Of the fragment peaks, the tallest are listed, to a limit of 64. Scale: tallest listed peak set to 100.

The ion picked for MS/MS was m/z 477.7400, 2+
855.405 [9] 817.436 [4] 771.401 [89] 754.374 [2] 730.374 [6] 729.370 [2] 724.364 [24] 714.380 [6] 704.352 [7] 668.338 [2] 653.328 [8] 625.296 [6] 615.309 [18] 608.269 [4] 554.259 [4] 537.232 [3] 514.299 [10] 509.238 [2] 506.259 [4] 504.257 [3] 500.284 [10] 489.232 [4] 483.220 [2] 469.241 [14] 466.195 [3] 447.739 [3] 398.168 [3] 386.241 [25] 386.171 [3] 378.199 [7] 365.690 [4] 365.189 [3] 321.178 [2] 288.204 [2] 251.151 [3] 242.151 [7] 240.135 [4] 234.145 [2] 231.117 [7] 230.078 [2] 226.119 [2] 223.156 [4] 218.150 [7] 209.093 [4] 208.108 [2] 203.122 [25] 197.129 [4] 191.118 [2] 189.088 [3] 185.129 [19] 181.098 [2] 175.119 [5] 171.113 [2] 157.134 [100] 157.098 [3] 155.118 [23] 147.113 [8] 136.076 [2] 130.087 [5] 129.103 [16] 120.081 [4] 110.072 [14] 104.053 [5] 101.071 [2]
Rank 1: VMAFQGSSK
Conf.: 99%
Elemental formula: C41H67N11O13S
Precursor mass error: +1.5 ppm
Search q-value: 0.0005
From protein: Legumain (lgmn, Q6NYJ7)
Position in protein: 282-290
Order not shown by the fragments: none
Labelled peaks: Q immonium (101.07), M immonium (104.05), F immonium (120.08), y1-H2O (129.10), y1-NH3 (130.09), y1 (147.11), a2 (203.12), b2 (231.12), y2 (234.15), y3 (321.18), y4 (378.20), y5-NH3 (489.23), y5 (506.26), y6 (653.33), y7 (724.36), y8 (855.41)
Likely co-fragmented peptide: AIGVDNPAAK, charge 2, m/z 478.27; its peaks: b2 (185.13), y2 (218.15), b3 (242.15), y4 (386.24), y5 (500.28), y6 (615.31), y7 (714.38), y8 (771.40)

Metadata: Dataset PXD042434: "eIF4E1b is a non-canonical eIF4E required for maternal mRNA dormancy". Material from Danio rerio was analysed. Enzymatic digestion was performed using trypsin. Fragment ions were generated by HCD.